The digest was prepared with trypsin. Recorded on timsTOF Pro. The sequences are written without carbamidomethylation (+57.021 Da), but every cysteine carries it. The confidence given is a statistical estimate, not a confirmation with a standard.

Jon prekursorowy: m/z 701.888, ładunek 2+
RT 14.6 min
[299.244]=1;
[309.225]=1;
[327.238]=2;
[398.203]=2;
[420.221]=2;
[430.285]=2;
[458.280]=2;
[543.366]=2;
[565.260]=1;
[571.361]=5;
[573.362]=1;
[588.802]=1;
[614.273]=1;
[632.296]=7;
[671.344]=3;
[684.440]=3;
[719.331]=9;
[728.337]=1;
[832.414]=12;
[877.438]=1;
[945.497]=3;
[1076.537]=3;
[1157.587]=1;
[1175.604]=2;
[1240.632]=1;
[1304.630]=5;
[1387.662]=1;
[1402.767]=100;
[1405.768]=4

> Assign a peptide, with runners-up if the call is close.
  KVVMIISPDSTGR 99%

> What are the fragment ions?
- a3, 299.244
- b3-H2O, 309.225
- b3, 327.238
- y4, 420.221
- a4, 430.285
- b4, 458.280
- a5, 543.366
- b5, 571.361
- y6, 632.296
- b6, 684.440
- y7, 719.331
- y8, 832.414
- y9, 945.497
- y10, 1076.537
- y11-H2O, 1157.587
- y11, 1175.604
- p, 1402.767

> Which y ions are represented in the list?
y4, y6, y7, y8, y9, y10 and y11.